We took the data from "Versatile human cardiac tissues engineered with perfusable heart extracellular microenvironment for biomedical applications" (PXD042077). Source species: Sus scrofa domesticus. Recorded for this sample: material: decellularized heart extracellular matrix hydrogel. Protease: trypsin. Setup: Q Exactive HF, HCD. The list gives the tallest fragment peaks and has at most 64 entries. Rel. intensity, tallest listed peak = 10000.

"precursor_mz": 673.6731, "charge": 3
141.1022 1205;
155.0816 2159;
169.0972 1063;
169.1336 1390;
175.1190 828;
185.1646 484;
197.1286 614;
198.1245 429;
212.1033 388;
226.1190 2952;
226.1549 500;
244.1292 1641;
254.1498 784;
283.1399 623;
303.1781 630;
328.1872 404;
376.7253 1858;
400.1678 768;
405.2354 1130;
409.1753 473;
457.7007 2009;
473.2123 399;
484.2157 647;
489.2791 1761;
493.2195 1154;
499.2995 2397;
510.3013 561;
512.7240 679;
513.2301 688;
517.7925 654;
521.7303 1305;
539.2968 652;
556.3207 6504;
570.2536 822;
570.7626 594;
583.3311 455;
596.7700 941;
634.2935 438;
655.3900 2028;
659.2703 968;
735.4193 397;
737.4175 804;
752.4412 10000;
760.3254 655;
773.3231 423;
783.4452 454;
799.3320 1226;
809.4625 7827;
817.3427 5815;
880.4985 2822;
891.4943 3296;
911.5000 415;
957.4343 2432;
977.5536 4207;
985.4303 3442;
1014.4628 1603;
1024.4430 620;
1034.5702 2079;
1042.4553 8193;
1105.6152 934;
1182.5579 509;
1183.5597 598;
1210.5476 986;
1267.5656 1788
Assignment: [+57.0215]-SGDRGETGPAGPAGPVGPVGAR
Confidence in the match: 0.60
Observed mass: 2017.997 Da
Labelled peaks: y1 = 175.1190, y3 = 303.1781, y5 = 499.2995, y6 = 556.3207, y7 = 655.3900, y8 = 752.4412, y8++ = 376.7253, y9 = 809.4625, y9++ = 405.2354, y10 = 880.4985, y11 = 977.5536, y11++ = 489.2791, y12 = 1034.5702, y12++ = 517.7925, y13 = 1105.6152, b4 = 473.2123, b6 = 659.2703, b7 = 760.3254, b8 = 817.3427, b8++ = 409.1753, b9++ = 457.7007, b10 = 985.4303, b10++ = 493.2195, b11 = 1042.4553, b11++ = 521.7303, b12++ = 570.2536, b13 = 1210.5476, b14 = 1267.5656, b14++ = 634.2935, y6-NH3 = 539.2968, y8-NH3 = 735.4193, b8-H2O = 799.3320, b8-H2O++ = 400.1678, b10-H2O++ = 484.2157, b11-H2O = 1024.4430, b11-H2O++ = 512.7240, b13-H2O++ = 596.7700, a10 = 957.4343, a11 = 1014.4628, a13 = 1182.5579, PA-CO internal = 141.1022, GP internal = 155.0816, PA internal = 169.0972, PV-CO internal = 169.1336, PV internal = 197.1286, GPA internal = 226.1190, GPV internal = 254.1498, GPAG internal = 283.1399, b11-H2O++ iso1 = 513.2301, a13 iso1 = 1183.5597